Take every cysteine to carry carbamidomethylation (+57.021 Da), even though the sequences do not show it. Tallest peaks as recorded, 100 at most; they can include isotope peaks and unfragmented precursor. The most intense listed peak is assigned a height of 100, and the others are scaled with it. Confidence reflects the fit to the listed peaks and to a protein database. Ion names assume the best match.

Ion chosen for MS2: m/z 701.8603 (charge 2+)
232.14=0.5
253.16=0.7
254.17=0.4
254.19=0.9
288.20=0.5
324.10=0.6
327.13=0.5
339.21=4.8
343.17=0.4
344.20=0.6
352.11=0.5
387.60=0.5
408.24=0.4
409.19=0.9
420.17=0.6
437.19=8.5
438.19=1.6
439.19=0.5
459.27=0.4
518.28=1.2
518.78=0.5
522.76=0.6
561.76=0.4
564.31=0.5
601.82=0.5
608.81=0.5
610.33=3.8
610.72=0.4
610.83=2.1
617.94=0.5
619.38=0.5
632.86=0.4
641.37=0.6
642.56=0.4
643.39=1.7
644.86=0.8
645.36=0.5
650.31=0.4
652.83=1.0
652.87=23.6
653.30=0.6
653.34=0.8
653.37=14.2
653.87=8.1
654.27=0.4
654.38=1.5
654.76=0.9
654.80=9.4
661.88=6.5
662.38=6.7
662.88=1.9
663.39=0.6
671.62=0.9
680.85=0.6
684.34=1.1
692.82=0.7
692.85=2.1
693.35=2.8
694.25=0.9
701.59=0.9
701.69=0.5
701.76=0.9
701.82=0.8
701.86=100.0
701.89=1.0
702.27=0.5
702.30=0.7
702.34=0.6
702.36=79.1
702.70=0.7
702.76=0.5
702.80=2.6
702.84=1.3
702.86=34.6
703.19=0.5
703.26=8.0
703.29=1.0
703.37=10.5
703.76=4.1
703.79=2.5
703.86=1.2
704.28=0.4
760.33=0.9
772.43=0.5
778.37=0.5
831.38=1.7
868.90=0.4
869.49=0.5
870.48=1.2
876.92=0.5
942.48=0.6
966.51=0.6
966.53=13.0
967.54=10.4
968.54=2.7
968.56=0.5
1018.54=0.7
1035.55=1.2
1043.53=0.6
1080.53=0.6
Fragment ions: 232.14 (y2), 459.27 (y4), 643.39 (y6), 772.43 (y7), 869.49 (y8), 966.53 (y9), 437.19 (b3), 760.33 (b6), 831.38 (b7), 1043.53 (b9), 343.17 (y3-NH3), 1035.55 (y10-H3PO4), 518.28 (y10-H3PO4²⁺), 253.16 (b2-NH3), 339.21 (b3-H3PO4), 420.17 (b3-NH3), 409.19 (a3), 652.87 (precursor-H3PO4²⁺), 692.85 (precursor-H2O²⁺), 693.35 (precursor-NH3²⁺), 701.86 (precursor²⁺), 438.19 (b3 isotope), 518.78 (y10-H3PO4²⁺ isotope), 653.37 (precursor-H3PO4²⁺ isotope), 653.87 (precursor-H3PO4²⁺ 2nd isotope), 654.38 (precursor-H3PO4²⁺ 3rd isotope), 967.54 (y9 isotope), 968.54 (y9 2nd isotope)
ID: LRS(+79.97)PPEALVQGR (confidence 99%)
PTMs: phosphorylation on S3 | Bond coverage: 8 of 11 | Taxon: Homo sapiens | Observed mass: 1401.706 Da

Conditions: Species sampled: Homo sapiens. Tissue ground in liquid nitrogen, Triton X-100 lysis, TCA precipitation, trypsin digestion; IMAC phosphopeptide enrichment for phosphoproteome; nanoElute nanoLC on 25 cm C18 column, timsTOF Pro in PASEF mode. Cleavage enzyme: trypsin.